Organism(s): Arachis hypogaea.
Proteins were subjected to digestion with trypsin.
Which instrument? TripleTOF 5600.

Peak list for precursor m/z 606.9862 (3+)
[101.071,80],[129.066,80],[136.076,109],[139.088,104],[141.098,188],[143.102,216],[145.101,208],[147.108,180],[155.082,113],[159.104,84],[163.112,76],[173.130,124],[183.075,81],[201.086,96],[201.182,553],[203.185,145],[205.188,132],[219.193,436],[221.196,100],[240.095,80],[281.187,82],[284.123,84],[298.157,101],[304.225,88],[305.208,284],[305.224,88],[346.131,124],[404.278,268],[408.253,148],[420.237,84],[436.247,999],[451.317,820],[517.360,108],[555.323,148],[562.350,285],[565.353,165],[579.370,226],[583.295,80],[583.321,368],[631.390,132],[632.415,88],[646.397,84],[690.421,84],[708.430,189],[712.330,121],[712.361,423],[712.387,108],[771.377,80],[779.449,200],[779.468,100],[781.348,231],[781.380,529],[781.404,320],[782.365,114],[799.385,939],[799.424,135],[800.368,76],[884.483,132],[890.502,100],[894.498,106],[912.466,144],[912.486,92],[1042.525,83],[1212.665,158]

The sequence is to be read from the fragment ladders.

Since the precursor at m/z 606.9862 has charge 3+, its neutral mass is 1817.937 Da.

y series, read from the C-terminus, beginning at water plus a proton (19.018):
y1 451.317: +432.299 = K(+304.21)
y2 579.370: +128.053 = Q
y3 708.430: +129.060 = E
y4 779.449: +71.019 = A
Spacing between the final y ion and MH+: 1039.50 = residues not identified by this step

b-ion ladder, read starting at the N-terminus, from a single proton (1.007):
b1 436.247: +435.240 = M with the terminal +304.21
b2 583.321: +147.074 = F
b3 712.361: +129.040 = E
b4 799.385: +87.024 = S
b5 912.486: +113.101 = L/I

Between the cleavages of b 912.486 and y 779.449, by the precursor mass: 128.02 = Q

Matched peptide: [iTRAQ8plex]-MFESIQAEQK[iTRAQ8plex]. Calculated mass: 1817.981 Da. The mass differences alone cannot distinguish L from I.

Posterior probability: 99%
Ions assigned: 436.247 (b1), 799.385 (b4), 451.317 (y1), 781.380 (b4-H2O), 712.361 (b3), 583.321 (b2), 562.350 (y2-NH3), 305.208 (tag ion), 579.370 (y2), 779.449 (y4), 708.430 (y3), 408.253 (a1), 555.323 (a2), 884.483 (a5), 894.498 (b5-H2O), 890.502 (y5-NH3), 201.086 (int. AE), 912.486 (b5), 690.421 (y3-H2O), 183.075 (int. AE-H2O), 101.071 (immonium Q)